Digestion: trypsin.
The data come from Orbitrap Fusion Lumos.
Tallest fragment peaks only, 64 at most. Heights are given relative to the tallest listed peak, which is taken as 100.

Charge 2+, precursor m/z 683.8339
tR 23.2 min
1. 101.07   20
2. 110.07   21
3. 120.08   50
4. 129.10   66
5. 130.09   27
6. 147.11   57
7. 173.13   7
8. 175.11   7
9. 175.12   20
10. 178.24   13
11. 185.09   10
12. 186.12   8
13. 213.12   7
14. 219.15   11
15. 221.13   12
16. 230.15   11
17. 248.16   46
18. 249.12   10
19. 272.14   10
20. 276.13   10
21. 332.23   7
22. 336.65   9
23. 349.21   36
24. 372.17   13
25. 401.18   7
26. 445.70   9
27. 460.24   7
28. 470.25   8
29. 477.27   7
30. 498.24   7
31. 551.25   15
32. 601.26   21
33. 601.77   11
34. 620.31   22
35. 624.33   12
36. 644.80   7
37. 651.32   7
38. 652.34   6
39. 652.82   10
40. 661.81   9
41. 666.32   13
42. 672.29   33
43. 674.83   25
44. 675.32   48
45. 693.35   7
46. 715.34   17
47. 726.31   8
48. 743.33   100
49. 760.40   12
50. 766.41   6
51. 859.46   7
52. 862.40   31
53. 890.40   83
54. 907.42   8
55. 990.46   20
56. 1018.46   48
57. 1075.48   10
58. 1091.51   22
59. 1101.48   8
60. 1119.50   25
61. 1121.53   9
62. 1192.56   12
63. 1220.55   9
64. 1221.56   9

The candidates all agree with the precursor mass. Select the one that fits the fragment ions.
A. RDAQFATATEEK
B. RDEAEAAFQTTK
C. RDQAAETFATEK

B, peptide RDEAEAAFQTTK.

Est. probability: 0.99
Matched peaks: immonium Q (101.07); immonium F (120.08); y1-H2O (129.10); y1-NH3 (130.09); y1 (147.11); y2-H2O (230.15); y2 (248.16); b2 (272.14); internal FQ (276.13); b6^2 (336.65); y3 (349.21); b7^2 (372.17); b3 (401.18); b8^2 (445.70); y4-NH3 (460.24); y4 (477.27); b10-H2O^2 (551.25); b5 (601.26); b11-H2O^2 (601.77); y5 (624.33); b6 (672.29); p-H2O^2 (674.83); p-NH3^2 (675.32); a7 (715.34); b7-NH3 (726.31); b7 (743.33); y7 (766.41); a8 (862.40); b8 (890.40); a9 (990.46); b9 (1018.46); a10 (1091.51); b10 (1119.50); a11 (1192.56); b11 (1220.55)